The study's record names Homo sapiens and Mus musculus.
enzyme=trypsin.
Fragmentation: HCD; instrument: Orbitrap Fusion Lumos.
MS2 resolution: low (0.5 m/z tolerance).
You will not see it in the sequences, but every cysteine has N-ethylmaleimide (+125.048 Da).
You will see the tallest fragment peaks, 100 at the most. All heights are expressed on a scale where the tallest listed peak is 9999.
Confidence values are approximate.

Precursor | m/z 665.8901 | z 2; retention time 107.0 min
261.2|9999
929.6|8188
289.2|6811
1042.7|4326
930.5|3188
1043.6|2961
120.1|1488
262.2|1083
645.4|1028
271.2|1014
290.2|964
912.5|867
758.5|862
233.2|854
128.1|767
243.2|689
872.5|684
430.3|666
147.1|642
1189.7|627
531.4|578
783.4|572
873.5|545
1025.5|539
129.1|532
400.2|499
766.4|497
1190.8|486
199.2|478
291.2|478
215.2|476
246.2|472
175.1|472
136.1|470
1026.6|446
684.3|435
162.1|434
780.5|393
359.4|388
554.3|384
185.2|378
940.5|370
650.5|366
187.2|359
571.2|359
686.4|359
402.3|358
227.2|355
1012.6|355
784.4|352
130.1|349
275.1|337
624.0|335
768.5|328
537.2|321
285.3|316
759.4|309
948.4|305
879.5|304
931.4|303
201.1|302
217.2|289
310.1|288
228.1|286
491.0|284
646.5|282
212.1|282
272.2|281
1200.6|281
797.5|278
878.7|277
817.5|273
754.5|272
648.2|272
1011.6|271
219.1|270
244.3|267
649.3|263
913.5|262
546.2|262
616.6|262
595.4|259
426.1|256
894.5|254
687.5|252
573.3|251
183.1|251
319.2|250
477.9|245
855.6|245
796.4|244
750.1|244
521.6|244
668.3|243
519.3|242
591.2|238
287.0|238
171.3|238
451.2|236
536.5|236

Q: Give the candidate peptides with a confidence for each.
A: (+42.01)-VFIGNLNTALVK - 90%

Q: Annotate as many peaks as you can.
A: {"120.1": "F immonium", "147.1": "y1", "246.2": "y2", "261.2": "a2", "271.2": "b2-H2O", "289.2": "b2", "359.4": "y3", "402.3": "b3", "430.3": "y4", "531.4": "y5", "573.3": "b5", "645.4": "y6", "646.5": "y6 isotope", "668.3": "b6-H2O", "686.4": "b6", "758.5": "y7", "759.4": "y7 isotope", "783.4": "b7-NH3", "784.4": "b7-NH3 isotope", "855.6": "y8-NH3", "872.5": "y8", "912.5": "y9-NH3", "913.5": "y9-NH3 isotope", "929.6": "y9", "930.5": "y9 isotope", "1042.7": "y10", "1043.6": "y10 isotope", "1189.7": "y11", "1190.8": "y11 isotope"}

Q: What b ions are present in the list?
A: b2, b3, b5 and b6.